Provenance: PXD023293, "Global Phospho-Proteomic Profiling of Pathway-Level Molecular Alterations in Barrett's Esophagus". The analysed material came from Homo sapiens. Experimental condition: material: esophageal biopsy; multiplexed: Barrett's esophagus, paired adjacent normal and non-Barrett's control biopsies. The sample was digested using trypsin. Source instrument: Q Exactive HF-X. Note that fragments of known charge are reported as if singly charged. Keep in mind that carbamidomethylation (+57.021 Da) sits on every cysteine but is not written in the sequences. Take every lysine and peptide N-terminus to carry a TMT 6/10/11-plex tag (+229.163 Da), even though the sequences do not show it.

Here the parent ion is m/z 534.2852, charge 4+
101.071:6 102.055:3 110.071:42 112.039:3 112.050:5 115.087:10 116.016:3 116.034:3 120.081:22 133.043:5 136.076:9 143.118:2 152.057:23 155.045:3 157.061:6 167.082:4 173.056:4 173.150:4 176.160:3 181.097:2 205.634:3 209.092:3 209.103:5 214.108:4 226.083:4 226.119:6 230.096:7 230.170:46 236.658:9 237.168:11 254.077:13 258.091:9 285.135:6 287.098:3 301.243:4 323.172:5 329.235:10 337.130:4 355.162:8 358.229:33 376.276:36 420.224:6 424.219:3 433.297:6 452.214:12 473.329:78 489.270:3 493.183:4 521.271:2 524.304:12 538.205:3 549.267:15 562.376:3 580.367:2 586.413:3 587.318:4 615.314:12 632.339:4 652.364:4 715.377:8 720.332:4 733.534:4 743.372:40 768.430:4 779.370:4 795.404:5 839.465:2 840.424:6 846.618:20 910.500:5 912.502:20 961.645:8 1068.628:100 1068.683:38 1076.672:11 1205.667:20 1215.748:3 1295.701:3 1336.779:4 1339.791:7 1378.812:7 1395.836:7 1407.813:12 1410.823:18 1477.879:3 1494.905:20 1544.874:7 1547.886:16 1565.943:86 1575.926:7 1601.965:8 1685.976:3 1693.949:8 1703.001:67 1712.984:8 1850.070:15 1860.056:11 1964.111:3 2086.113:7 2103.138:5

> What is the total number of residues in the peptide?
Peptide length = 14 residues.

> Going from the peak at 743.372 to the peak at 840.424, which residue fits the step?
The two peaks differ by 97.052; this matches proline (P), residue mass 97.053.

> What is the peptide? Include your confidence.
QPCQPPPQEPCIPK (99%)

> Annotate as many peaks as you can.
101.071 → immonium Q
102.055 → immonium E
133.043 → immonium C(cam)
230.170 → whole tag
237.168 → y2++
358.229 → b1
376.276 → y1
473.329 → y2
586.413 → y3
587.318 → a3
615.314 → b3
715.377 → a4
743.372 → b4
840.424 → b5

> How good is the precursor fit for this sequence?
By calculation the m/z is 534.2852, which means an error of 0.0 ppm.

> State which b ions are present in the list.
b1, b3, b4 and b5.

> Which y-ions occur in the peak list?
y1, y2 and y3.